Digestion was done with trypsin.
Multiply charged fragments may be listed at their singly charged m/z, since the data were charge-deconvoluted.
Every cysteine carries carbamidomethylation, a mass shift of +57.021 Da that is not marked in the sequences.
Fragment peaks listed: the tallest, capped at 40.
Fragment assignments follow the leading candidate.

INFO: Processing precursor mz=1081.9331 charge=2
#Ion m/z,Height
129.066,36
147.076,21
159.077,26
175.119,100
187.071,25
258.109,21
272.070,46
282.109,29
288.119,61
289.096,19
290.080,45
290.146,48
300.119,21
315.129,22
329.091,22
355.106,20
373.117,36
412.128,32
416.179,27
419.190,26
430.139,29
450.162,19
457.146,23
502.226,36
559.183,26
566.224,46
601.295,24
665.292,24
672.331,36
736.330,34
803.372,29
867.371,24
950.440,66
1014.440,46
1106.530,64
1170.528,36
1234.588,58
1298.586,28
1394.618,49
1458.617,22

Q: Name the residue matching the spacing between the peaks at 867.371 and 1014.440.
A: It works out to 147.069, which fits phenylalanine (F) (residue mass 147.068).

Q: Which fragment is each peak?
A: 175.119 is y1 +R | 290.146 is y2 +D | 419.190 is y3 +E | 566.224 is y4 +M[Oxidation] | 665.292 is y5 +V | 736.330 is y6 +A | 867.371 is y7 +M | 1014.440 is y8 +F | 1170.528 is y10 +GV | 1298.586 is y12 +GA | 1458.617 is y13 +C | 290.080 is b2 +EC | 502.226 is y4-CH4SO | 601.295 is y5-CH4SO | 672.331 is y6-CH4SO | 803.372 is y7-CH4SO | 950.440 is y8-CH4SO | 1106.530 is y10-CH4SO | 1234.588 is y12-CH4SO | 1394.618 is y13-CH4SO | 272.070 is b2-H2O | 373.117 is b3-H2O | 430.139 is b4-H2O | 559.183 is b5-H2O | 129.066 is int. GA | 159.077 is int. TG | 187.071 is int. GE | 258.109 is int. EQ | 288.119 is int. TGE | 289.096 is int. QC | 315.129 is int. GEQ | 416.179 is int. TGEQ

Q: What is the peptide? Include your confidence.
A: ECTGEQCGAGVFMAVM[Oxidation]EDR
Match confidence: 99%

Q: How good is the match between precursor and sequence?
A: A theoretical m/z of 1081.9341 puts the error at -0.9 ppm.

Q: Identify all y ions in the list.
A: y1, y2, y3, y4, y5, y6, y7, y8, y10, y12 and y13.

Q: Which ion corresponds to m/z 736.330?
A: m/z 736.330 corresponds to y6, i.e. the last 6 residues (AVMEDR), charge 1+.

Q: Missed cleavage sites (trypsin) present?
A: None.